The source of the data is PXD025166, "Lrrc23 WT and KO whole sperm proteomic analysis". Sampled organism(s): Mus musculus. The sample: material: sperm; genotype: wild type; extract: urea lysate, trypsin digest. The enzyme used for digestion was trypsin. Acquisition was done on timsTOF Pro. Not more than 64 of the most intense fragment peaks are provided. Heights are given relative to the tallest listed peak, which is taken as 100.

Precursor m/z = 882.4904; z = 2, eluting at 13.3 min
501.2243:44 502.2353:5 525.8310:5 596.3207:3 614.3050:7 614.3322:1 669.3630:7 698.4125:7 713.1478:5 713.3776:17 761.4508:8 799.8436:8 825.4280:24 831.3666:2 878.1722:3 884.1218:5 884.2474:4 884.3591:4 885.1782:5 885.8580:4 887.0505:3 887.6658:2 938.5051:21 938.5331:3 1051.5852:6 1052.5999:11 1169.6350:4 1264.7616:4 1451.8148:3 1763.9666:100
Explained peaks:
y6: 596.3207
y9 +TGA: 825.4280
y10 +I: 938.5051
y11 +L: 1051.5852
b5: 501.2243
b6 +I: 614.3050
b7 +V: 713.3776
p: 1763.9666
Interpretation: (cam)-SVAGEIVLITGAGHGIGR
Chance of being right: 0.40
Next best: other (confidence 0.60)
Measured neutral mass: 1762.966 Da